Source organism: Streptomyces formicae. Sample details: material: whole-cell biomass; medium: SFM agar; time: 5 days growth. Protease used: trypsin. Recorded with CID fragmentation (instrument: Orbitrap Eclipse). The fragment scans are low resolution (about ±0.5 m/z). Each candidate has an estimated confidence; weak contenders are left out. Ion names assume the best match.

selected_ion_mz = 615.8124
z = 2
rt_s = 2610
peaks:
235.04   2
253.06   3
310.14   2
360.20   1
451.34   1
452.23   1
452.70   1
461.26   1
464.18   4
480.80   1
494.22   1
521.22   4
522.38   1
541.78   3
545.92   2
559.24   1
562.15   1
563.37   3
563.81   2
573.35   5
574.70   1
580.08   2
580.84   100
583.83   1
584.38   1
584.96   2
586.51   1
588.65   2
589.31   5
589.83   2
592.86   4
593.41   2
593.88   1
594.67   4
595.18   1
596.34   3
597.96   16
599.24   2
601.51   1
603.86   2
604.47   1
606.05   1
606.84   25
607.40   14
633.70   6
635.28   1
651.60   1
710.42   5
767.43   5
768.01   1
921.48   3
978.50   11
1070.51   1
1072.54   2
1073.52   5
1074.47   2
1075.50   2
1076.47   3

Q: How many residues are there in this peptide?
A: Residues: 10.

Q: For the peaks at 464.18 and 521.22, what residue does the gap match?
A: Gap of 57.04 observed, consistent with residue mass 57.02 for glycine (G).

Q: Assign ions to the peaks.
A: 253.06 y2 +PH, 464.18 y5 +PGG, 521.22 y6 +G, 596.34 b3 +[+304.2071]-GSF, 710.42 b4 +N, 767.43 b5 +G, 921.48 b7 +PG, 978.50 b8 +G, 1075.50 b9 +P, 606.84 precursor-H2O++, 522.38 y6 isotope

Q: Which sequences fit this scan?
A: [+304.2071]-GSFNGPGGPH, 99%

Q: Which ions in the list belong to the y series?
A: y2, y5 and y6.

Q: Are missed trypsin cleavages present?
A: Zero missed sites.